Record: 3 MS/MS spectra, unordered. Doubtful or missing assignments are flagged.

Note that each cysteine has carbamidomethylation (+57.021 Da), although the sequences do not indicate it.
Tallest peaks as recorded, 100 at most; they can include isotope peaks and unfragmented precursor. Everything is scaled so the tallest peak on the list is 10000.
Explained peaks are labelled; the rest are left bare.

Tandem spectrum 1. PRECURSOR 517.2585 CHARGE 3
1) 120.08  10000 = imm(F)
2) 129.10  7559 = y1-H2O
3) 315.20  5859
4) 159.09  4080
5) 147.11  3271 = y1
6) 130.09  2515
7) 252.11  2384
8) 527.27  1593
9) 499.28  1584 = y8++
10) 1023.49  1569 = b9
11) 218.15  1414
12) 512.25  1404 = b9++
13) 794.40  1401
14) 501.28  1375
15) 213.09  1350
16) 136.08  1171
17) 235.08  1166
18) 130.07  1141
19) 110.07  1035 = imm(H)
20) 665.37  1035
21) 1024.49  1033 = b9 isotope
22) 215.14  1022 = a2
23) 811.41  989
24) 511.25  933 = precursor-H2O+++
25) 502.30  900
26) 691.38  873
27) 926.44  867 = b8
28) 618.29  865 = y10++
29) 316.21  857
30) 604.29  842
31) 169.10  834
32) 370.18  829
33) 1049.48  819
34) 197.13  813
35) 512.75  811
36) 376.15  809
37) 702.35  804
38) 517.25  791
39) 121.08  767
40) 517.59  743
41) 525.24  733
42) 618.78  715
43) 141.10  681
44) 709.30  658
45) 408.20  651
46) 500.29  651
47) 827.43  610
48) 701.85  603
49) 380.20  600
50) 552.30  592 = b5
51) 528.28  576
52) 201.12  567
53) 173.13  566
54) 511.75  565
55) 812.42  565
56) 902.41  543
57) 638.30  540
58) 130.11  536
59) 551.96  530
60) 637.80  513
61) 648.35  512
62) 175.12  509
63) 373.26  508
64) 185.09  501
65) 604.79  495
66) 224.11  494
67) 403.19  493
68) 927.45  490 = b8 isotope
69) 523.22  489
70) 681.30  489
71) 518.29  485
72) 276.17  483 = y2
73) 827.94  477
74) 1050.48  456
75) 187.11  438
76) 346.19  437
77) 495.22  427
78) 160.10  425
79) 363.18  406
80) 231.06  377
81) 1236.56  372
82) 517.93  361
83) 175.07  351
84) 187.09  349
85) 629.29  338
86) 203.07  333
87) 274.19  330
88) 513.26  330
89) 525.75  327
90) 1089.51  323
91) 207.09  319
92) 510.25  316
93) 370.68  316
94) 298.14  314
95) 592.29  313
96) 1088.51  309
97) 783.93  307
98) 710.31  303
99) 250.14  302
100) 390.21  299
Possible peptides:
* (+42.01)-SIAAS(+79.97)RFAPHLEK selected as M+1 0.55

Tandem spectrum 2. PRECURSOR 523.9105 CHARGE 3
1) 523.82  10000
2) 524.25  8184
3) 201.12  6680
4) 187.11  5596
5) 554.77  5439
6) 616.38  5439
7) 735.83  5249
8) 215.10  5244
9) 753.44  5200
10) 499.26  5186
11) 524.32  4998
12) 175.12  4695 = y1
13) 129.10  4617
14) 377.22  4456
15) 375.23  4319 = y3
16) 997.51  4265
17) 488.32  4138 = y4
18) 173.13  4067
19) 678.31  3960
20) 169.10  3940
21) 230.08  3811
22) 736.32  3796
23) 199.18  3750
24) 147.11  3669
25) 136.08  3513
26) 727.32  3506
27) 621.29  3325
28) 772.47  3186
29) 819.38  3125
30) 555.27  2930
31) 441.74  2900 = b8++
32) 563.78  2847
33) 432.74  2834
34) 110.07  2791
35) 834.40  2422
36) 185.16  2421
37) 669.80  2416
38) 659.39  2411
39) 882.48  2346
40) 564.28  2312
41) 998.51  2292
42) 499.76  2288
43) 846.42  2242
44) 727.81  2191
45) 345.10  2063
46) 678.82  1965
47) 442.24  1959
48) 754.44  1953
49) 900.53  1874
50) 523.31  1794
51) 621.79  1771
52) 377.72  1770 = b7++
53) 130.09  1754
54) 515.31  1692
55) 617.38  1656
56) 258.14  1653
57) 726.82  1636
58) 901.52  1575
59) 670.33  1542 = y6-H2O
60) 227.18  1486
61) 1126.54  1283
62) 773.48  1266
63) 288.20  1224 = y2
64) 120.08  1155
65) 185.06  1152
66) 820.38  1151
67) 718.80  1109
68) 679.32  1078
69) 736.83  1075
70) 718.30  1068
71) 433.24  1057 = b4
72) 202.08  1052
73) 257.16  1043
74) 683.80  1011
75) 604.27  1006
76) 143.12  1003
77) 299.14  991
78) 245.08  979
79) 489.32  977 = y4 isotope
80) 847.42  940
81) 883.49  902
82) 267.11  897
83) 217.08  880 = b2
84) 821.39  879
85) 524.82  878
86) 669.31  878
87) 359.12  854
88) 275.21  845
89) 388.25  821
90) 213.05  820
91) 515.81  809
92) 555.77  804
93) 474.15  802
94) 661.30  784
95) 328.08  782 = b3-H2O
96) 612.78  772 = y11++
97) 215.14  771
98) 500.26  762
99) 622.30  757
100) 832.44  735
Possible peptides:
* ESESS(+79.97)PGQLSISLR 0.80
* ESESSPGQLS(+79.97)ISLR 0.15

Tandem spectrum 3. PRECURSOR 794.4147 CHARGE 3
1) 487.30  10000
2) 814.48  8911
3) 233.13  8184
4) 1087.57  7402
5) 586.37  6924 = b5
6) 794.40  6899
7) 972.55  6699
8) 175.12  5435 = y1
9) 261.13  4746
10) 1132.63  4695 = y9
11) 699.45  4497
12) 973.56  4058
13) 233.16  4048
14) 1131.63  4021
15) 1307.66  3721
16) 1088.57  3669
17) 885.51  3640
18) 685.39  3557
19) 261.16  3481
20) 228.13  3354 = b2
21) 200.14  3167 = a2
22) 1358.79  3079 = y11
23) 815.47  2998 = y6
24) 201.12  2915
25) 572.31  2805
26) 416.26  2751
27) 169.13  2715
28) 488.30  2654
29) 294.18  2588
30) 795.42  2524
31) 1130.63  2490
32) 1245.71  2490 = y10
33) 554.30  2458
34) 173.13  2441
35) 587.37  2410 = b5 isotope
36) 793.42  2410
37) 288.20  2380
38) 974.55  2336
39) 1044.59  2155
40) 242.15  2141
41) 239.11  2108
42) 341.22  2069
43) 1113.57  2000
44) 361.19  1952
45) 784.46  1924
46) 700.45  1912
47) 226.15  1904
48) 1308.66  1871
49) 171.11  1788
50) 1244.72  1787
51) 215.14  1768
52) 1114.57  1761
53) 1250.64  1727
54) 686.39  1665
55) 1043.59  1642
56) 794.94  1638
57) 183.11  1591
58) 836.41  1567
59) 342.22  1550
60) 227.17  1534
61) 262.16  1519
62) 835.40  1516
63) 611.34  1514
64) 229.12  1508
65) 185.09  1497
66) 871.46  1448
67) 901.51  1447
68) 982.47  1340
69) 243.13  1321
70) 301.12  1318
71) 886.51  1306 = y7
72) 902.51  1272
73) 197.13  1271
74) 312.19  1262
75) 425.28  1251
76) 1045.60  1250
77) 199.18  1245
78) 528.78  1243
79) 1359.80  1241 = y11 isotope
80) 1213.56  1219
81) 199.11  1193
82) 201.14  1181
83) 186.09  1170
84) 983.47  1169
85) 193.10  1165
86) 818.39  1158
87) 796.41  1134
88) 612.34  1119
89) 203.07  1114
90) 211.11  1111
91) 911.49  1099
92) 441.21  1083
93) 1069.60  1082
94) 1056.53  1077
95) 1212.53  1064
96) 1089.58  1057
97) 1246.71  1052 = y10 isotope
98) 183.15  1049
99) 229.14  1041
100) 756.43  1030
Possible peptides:
* (+42.01)-GQATWPLLLLLM(+15.99)VARS(+79.97)GLM(+15.99)R selected as M+1 0.70
* ARLQFERHVSGGLFS(+79.97)LTVQR 0.05

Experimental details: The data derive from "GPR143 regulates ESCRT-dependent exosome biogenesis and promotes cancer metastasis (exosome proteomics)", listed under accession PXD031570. Sampled organism(s): Homo sapiens. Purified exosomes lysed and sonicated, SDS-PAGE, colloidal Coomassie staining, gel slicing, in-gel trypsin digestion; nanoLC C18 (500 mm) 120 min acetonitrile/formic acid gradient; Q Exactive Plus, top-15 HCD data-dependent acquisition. Fragments were measured at unit resolution, so match them within 0.5 m/z.